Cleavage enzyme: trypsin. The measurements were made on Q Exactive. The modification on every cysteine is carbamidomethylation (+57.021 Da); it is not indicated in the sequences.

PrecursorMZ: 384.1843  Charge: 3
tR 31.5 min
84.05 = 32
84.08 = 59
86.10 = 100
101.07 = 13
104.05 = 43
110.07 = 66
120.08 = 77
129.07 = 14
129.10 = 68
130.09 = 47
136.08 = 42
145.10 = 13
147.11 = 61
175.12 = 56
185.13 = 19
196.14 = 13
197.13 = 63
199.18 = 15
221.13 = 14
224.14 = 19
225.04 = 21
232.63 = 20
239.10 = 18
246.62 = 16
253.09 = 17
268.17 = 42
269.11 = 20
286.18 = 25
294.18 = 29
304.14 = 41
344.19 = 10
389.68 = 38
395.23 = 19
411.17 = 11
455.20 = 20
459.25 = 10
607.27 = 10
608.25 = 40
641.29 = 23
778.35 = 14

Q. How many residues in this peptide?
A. 9 amino acid residues.

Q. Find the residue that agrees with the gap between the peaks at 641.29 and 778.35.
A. The peaks are 137.06 apart, matching histidine (H) with residue mass 137.06.

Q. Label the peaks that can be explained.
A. {"84.05": "imm Q-NH3", "84.08": "imm K-NH3", "86.10": "imm L/I", "101.07": "a1", "104.05": "imm M", "110.07": "imm H", "120.08": "imm F", "129.10": "y1-H2O", "130.09": "y1-NH3", "147.11": "y1", "224.14": "b2-H2O", "246.62": "b4-H2O++", "253.09": "HD internal", "269.11": "MH internal", "294.18": "y2", "304.14": "b5-H2O++", "389.68": "y6++", "395.23": "y3", "455.20": "y7++", "607.27": "b5-H2O", "608.25": "b5-NH3", "641.29": "y5", "778.35": "y6"}

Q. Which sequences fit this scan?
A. QLMHDMTFK, 99%

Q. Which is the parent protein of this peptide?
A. ABC transporter ATP-binding protein (FRAAL1581, Q0RQD9), residues 287 to 295.

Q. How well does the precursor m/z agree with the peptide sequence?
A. Theoretical m/z = 384.1843, thus error = 0.0 ppm.